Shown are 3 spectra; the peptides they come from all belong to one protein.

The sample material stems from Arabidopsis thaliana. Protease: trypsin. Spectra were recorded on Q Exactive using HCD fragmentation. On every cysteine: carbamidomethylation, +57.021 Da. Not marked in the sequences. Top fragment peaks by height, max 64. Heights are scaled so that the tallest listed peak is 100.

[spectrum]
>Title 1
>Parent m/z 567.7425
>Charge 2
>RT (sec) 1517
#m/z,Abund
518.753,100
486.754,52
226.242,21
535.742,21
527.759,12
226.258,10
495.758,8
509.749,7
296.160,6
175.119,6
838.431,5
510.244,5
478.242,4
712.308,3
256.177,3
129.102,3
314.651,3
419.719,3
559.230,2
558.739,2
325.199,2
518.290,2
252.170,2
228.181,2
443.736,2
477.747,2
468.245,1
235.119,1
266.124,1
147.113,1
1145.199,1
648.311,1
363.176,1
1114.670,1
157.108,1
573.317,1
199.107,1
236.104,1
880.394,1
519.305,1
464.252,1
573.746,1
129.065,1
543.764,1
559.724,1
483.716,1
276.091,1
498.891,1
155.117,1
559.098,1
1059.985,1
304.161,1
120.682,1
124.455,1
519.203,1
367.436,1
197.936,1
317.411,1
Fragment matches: [(175.119, "y(1)"), (304.161, "y(2)"), (712.308, "y(5)"), (256.177, "b(2)"), (157.108, "y(1)-18"), (648.311, "y(5)-64"), (880.394, "y(7)-98"), (325.199, "b(3)-98"), (228.181, "a(2)"), (518.753, "precursor-98(2+)"), (535.742, "precursor-64(2+)"), (558.739, "precursor-18(2+)"), (559.230, "precursor-17(2+)")]
Rank 1: RVS[Phospho]FNM[Oxidation]ER (almost certain)

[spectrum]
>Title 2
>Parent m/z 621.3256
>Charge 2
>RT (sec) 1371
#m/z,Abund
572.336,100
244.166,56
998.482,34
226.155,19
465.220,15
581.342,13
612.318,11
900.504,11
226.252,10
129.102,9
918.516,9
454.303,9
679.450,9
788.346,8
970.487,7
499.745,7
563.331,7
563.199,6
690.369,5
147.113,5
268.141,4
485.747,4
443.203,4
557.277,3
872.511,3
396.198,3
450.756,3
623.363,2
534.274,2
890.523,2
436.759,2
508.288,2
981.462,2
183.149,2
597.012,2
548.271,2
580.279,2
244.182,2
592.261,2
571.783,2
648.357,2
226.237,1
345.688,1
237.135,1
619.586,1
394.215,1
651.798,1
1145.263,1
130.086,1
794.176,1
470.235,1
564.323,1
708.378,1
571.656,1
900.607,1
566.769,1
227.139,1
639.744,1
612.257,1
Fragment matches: [(147.113, "y(1)"), (244.166, "y(2)"), (454.303, "y(4)"), (679.450, "y(6)"), (268.141, "b(2)"), (396.198, "b(3)"), (563.199, "b(4)"), (788.346, "b(6)"), (443.203, "b(7)(2+)"), (998.482, "b(8)"), (499.745, "b(8)(2+)"), (548.271, "b(9)(2+)"), (129.102, "y(1)-18"), (130.086, "y(1)-17"), (226.155, "y(2)-18"), (227.139, "y(2)-17"), (465.220, "b(4)-98"), (690.369, "b(6)-98"), (345.688, "b(6)-98(2+)"), (394.215, "b(7)-98(2+)"), (900.504, "b(8)-98"), (981.462, "b(8)-17"), (450.756, "b(8)-98(2+)"), (970.487, "a(8)"), (572.336, "precursor-98(2+)"), (612.318, "precursor-18(2+)")]
Rank 1: [Gln->pyro-Glu]-QRQS[Phospho]PKPIPK (almost certain)

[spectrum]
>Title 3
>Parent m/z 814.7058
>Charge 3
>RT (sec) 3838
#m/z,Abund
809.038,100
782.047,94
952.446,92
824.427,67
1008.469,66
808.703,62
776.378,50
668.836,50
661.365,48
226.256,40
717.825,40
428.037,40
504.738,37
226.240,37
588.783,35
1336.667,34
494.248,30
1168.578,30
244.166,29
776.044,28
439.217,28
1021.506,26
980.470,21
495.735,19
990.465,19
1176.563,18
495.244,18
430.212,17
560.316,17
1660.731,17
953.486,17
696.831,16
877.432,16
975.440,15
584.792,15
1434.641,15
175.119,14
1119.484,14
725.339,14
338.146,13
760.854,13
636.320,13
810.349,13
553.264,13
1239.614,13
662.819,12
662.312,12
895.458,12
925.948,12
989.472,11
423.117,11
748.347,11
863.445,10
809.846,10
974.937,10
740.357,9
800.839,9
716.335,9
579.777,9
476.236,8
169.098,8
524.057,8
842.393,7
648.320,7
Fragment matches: [(175.119, "y(1)"), (560.316, "y(5)"), (661.365, "y(6)"), (824.427, "y(7)"), (895.458, "y(8)"), (1119.484, "y(10)"), (1434.641, "y(13)"), (717.825, "y(13)(2+)"), (974.937, "y(18)(2+)"), (338.146, "b(3)"), (494.248, "b(4)"), (648.320, "b(6)"), (877.432, "b(8)"), (439.217, "b(8)(2+)"), (1008.469, "b(9)"), (504.738, "b(9)(2+)"), (553.264, "b(10)(2+)"), (1176.563, "b(11)"), (588.783, "b(11)(2+)"), (662.312, "b(12)(2+)"), (809.846, "b(15)(2+)"), (1021.506, "y(10)-98"), (1168.578, "y(11)-98"), (584.792, "y(11)-98(2+)"), (1239.614, "y(12)-98"), (1336.667, "y(13)-98"), (668.836, "y(13)-98(2+)"), (925.948, "y(18)-98(2+)"), (476.236, "b(4)-18"), (430.212, "b(8)-18(2+)"), (990.465, "b(9)-18"), (495.735, "b(9)-18(2+)"), (579.777, "b(11)-18(2+)"), (696.831, "b(13)-98(2+)"), (725.339, "b(14)-98(2+)"), (760.854, "b(15)-98(2+)"), (800.839, "b(15)-18(2+)"), (842.393, "b(16)-98(2+)"), (980.470, "a(9)"), (782.047, "precursor-98(3+)"), (808.703, "precursor-18(3+)"), (809.038, "precursor-17(3+)"), (169.098, "int(PA)"), (662.819, "b(12)(2+) 13C"), (810.349, "b(15)(2+) 13C"), (975.440, "y(18)(2+) 13C")]
Rank 1: EAHRPGTQMPAFS[Phospho]GAYTSAQVR (almost certain)

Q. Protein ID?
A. (thale cress) hypothetical protein (At4g37100, A0A178UX01).

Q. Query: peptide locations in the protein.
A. EAHRPGTQMPAFSGAYTSAQVR (433-454), QRQSPKPIPK (540-549), RVSFNMER (657-664).

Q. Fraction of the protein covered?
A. Sequence coverage is 4% (40 of 896 residues).